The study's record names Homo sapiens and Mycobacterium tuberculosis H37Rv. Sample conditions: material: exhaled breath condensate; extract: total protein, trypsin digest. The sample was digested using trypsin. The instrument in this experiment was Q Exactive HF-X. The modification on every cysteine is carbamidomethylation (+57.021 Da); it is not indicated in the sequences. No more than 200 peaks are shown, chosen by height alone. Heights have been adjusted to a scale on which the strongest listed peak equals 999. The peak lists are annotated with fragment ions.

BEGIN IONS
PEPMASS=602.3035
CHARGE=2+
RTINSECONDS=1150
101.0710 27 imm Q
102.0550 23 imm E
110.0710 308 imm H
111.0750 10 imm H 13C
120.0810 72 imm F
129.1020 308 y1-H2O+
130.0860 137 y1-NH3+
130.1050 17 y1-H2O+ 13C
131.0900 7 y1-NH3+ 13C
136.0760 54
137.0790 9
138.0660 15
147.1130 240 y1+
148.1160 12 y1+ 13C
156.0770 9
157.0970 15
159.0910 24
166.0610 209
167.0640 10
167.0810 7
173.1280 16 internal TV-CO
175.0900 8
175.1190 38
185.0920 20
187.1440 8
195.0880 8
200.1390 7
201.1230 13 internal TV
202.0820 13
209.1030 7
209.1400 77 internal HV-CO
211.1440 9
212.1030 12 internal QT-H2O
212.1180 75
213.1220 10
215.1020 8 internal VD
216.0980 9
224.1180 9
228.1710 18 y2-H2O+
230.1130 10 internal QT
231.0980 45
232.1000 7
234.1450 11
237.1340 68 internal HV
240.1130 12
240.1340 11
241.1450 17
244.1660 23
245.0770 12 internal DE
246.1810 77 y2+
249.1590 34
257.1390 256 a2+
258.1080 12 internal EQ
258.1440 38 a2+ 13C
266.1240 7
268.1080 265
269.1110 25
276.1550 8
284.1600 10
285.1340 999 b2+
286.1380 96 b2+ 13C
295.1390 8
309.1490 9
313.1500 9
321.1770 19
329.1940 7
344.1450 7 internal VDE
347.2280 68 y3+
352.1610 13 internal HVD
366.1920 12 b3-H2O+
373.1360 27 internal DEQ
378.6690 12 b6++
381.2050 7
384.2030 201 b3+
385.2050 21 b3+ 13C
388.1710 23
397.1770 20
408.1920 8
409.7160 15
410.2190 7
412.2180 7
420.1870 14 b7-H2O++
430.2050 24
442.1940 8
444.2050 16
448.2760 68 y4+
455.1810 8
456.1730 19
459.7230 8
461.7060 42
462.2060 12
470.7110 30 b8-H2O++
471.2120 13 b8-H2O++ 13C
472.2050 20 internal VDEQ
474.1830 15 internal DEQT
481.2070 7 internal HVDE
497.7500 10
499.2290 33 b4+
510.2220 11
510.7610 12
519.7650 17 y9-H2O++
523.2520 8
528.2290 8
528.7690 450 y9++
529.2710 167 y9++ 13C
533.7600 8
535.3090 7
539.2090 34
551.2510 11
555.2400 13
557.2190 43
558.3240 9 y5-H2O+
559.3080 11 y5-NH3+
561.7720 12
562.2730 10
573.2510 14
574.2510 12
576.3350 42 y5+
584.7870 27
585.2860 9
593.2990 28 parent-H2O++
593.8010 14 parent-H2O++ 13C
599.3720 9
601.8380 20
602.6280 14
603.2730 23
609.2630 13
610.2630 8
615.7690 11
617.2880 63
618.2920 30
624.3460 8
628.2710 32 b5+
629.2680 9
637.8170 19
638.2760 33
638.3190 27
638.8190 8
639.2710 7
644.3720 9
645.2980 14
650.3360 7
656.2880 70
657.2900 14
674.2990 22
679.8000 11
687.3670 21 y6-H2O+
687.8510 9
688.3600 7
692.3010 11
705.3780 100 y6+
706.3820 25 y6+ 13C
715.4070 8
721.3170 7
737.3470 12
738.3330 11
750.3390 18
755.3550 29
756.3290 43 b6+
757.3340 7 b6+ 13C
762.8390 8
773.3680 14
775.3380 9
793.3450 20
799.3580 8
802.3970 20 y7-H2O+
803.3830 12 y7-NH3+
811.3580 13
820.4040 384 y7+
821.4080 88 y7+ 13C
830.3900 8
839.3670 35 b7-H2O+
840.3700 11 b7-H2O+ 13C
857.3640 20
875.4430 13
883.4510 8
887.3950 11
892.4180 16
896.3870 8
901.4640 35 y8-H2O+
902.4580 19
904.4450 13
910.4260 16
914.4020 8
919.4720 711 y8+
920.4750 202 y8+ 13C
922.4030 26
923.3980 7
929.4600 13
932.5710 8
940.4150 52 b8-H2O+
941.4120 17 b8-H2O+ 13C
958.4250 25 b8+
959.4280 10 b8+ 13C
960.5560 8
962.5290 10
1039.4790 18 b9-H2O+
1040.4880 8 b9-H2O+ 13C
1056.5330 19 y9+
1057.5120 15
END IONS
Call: FHVDEQTTVK
Conf.: 99%
Calculated monoisotopic mass: 1202.5932 Da
Error: -0.6 ppm
Bond coverage: 9 of 9
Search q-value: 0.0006
Observed mass: 1202.592 Da
Order taken from the database: none